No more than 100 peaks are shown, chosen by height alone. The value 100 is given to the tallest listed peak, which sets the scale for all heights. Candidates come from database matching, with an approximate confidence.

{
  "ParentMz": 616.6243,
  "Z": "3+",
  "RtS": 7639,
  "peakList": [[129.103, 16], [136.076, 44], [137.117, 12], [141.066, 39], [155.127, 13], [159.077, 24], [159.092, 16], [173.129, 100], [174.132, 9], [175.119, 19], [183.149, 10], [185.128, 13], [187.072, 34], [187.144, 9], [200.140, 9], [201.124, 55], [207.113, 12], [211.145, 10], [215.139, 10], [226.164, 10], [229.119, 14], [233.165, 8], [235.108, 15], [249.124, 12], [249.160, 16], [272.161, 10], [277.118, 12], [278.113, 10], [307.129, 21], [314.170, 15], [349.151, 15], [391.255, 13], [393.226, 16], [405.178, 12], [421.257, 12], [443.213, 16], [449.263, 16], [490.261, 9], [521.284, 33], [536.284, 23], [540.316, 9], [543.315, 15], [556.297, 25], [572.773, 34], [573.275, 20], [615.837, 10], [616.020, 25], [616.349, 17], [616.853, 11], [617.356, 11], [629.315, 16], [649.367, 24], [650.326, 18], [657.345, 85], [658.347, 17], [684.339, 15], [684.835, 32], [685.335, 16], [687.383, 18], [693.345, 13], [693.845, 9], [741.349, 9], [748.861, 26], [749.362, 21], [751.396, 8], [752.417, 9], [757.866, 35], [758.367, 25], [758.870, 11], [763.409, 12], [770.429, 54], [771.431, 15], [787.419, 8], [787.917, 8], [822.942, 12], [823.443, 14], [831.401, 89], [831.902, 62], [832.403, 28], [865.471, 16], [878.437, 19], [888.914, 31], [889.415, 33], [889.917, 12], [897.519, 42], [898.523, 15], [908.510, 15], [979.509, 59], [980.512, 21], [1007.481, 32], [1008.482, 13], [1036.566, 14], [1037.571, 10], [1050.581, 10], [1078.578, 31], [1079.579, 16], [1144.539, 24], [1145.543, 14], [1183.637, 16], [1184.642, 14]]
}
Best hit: ADFEQLHEDLQ[Deamidated]QAFR (near certain)
Modifications: deamidation on Q11
Precursor mass error: +1.3 ppm
Cleavages seen: 13 of 14
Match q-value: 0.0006
Species: Drosophila melanogaster
Precursor neutral mass: 1846.851 Da
Interpreted peaks: y1 175.119, y3 393.226, y4 521.284, y5 650.326, y6 763.409, y7 878.437, y8 1007.481, y9 1144.539, y9^2 572.773, y10^2 629.315, y11^2 693.345, y12^2 757.866, y13^2 831.401, y14^2 888.914, b2 187.072, y11-H2O^2 684.339, y11-NH3^2 684.835, y12-H2O^2 748.861, a2 159.077, FEQ internal 405.178, y9^2 iso1 573.275, y11-NH3^2 iso1 685.335, y11^2 iso1 693.845, y12-H2O^2 iso1 749.362, y12^2 iso1 758.367, y12^2 iso2 758.870, y13^2 iso1 831.902, y13^2 iso2 832.403, y14^2 iso1 889.415, y14^2 iso2 889.917, y8 iso1 1008.482, y9 iso1 1145.543

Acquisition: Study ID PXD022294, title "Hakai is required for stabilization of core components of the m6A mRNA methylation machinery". Taxonomy: Drosophila melanogaster. Recorded for this sample: strain: S2R+; material: cells; silac mix: Hakai knockdown (heavy) vs lacZ control knockdown (light), forward. Peptides were produced with trypsin as the protease. Acquisition: HCD on Q Exactive Plus.